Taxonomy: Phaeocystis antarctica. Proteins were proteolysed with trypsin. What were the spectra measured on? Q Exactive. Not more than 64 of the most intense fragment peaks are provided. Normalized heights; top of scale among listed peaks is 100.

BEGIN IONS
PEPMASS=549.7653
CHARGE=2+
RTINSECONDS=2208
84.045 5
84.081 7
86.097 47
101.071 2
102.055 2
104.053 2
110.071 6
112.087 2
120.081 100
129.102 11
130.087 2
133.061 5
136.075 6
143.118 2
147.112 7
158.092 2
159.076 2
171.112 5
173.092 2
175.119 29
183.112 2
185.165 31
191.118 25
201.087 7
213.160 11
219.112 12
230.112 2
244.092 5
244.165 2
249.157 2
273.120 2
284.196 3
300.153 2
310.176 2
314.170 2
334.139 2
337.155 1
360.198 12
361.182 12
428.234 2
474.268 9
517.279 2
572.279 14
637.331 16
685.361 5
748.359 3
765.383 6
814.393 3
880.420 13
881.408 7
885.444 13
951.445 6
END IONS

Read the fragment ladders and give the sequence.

The 2+ precursor at m/z 549.7653 corresponds to a neutral mass of 1097.516 Da.

y ladder (C-terminus first), start = water + proton (19.018):
y1 175.119: +156.101 = R
y 361.182: +186.063 = possibly W, or A + D, or E + G
y 474.268: +113.086 = L/I
y 637.331: +163.063 = Y
y 765.383: +128.052 = Q
y 880.420: +115.037 = D
y 951.445: +71.025 = A
Intact peptide (MH+) less the final y ion: 147.08 = F

b fragments, read from the N-terminus, starting with one proton (1.007):
b2 219.112: +218.105 = possibly A + F
b3 334.139: +115.027 = D

These steps get as far as FADQYL{186.063}R, leaving the gaps open. Read L as L or I.

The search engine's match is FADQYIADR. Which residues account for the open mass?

AD accounts for the 186.063 gap (calc. 186.064).
Total: 1097.514 Da calculated, 1097.516 Da from the precursor.

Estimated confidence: 99%
Assignments: 84.045 [imm. Q-17]; 86.097 [imm. L/I]; 101.071 [imm. Q]; 112.087 [imm. R-17]; 120.081 [imm. F]; 136.075 [imm. Y]; 158.092 [y1-17]; 175.119 [y1]; 191.118 [a2]; 219.112 [b2]; 244.092 [int DQ]; 273.120 [y2-17]; 300.153 [int IAD]; 334.139 [b3]; 361.182 [y3]; 474.268 [y4]; 637.331 [y5]; 748.359 [y6-17]; 765.383 [y6]; 880.420 [y7]; 951.445 [y8]